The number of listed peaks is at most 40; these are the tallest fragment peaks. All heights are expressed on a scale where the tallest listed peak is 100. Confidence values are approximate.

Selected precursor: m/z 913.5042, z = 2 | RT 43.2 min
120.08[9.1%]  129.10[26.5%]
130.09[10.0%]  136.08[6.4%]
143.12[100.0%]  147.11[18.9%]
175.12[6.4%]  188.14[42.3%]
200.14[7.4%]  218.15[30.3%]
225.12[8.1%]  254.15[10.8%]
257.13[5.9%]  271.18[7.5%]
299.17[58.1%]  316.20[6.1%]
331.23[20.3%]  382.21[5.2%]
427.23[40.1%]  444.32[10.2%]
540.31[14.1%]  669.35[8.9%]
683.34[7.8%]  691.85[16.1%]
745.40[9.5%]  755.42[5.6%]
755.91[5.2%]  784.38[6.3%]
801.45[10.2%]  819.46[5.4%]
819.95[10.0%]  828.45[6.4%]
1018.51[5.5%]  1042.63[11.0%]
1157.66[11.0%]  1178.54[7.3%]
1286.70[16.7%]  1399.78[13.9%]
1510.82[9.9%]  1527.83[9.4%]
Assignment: (cam)-LQQLEDKLNNELLAK
Confidence in the match: 85%
Other possibilities: none
PTMs: carbamidomethylation on the N-terminus; Chemical formula: C79H136N22O27; Precursor mass error: -0.4 ppm; Intensity explained: 80%; Cleavages seen: 11 of 14; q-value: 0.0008; Neutral mass: 1824.994 Da
Ion assignments: 147.11 y1, 218.15 y2, 331.23 y3, 444.32 y4, 801.45 y7, 1042.63 y9, 1157.66 y10, 1286.70 y11, 1399.78 y12, 1527.83 y13, 828.45 y14++, 299.17 b2, 427.23 b3, 540.31 b4, 669.35 b5, 784.38 b6, 691.85 b11++, 129.10 y1-H2O, 130.09 y1-NH3, 200.14 y2-H2O, 1510.82 y13-NH3, 755.42 y13-H2O++, 755.91 y13-NH3++, 819.95 y14-NH3++, 683.34 b11-NH3++, 143.12 a1, 271.18 a2, 257.13 internal-QQ

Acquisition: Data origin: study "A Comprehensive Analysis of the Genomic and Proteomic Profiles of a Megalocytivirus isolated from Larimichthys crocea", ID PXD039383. The sample analysed here came from Megalocytivirus sp. Experimental condition: strain: FD201807; material: supernatant of virus-infected cells; genome: OQ475017. For digestion, trypsin was used. The instrument in this experiment was Q Exactive HF; ions were fragmented by HCD.